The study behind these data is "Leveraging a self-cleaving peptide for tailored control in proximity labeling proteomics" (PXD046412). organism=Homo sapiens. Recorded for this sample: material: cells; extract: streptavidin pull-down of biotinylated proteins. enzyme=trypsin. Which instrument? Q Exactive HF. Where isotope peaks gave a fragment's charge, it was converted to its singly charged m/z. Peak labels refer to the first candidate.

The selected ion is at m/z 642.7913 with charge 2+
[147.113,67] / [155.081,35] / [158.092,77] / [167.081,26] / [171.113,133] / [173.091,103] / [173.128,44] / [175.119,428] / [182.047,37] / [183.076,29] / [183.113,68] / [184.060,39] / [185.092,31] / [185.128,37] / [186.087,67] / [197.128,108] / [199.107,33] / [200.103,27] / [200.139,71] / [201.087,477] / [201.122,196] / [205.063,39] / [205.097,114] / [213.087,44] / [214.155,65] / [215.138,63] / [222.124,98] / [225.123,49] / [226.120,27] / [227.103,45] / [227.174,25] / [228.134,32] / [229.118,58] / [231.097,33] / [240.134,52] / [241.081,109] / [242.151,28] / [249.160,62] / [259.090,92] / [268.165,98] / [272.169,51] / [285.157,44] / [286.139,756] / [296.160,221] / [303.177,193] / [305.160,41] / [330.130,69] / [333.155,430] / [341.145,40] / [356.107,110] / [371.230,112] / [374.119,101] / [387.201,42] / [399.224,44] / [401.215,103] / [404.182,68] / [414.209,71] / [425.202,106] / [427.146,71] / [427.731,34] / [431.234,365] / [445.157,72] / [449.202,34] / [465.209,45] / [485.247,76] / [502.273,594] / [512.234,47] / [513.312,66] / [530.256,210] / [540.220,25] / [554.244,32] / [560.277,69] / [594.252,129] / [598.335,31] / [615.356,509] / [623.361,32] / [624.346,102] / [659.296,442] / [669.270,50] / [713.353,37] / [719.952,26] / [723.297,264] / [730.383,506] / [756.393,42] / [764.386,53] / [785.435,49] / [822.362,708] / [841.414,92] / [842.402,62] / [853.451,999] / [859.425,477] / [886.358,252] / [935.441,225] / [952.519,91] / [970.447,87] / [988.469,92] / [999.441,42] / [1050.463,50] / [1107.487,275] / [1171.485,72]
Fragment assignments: 175.12 [y1], 465.21 [y3], 594.25 [y4], 723.30 [y5], 886.36 [y6], 999.44 [y7], 1171.49 [y9], 171.11 [b2], 286.14 [b3], 399.22 [b4], 158.09 [y1-17], 401.22 [y3-64], 530.26 [y4-64], 659.30 [y5-64], 822.36 [y6-64], 935.44 [y7-64], 1050.46 [y8-64], 1107.49 [y9-64], 371.23 [a4]
Peptide candidates:
1) LGDLYEEE[+14.0157]M[+15.9949]R, 85%
2) none of these, 15%
Elemental formula: C54H85N13O21S | Precursor mass error: -1.8 ppm | Cleavages seen: 8 of 9 | Protein match: Vimentin (VIM, P08670) | Location: 146-155 | Taxon: Homo sapiens